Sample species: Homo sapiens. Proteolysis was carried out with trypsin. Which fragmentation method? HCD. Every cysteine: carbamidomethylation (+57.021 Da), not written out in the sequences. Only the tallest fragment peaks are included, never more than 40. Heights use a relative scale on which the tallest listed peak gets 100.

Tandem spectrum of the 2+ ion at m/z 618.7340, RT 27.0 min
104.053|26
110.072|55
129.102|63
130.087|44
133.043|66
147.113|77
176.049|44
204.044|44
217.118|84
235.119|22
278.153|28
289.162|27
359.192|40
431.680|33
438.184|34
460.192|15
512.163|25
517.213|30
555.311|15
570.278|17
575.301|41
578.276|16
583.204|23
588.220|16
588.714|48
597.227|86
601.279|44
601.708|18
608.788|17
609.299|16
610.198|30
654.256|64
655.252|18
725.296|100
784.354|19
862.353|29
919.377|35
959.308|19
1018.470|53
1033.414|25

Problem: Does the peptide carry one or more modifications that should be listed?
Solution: Modified: yes (carbamylation on the N-terminus).

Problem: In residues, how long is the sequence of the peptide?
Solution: Number of residues: 10.

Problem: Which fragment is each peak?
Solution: 104.053 is immonium M; 110.072 is immonium H; 129.102 is y1-18; 130.087 is y1-17; 133.043 is immonium C(cam); 147.113 is y1; 176.049 is a1; 204.044 is b1; 278.153 is y2; 431.680 is y7^2; 438.184 is y3; 460.192 is y8^2; 512.163 is b4; 517.213 is y9^2; 583.204 is b5; 654.256 is y5; 725.296 is y6; 862.353 is y7; 919.377 is y8; 959.308 is b8; 1033.414 is y9

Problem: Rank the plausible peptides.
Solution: [+43.0058]-CNGHASECMK 99%

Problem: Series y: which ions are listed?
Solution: y1, y2, y3, y5, y6, y7, y8 and y9.

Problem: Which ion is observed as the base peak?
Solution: That's y6 at m/z 725.296, in other words the last 6 residues (ASECMK), charge 1+.

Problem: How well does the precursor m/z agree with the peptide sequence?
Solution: From the calculated m/z, 618.7314, an error of +4.3 ppm follows.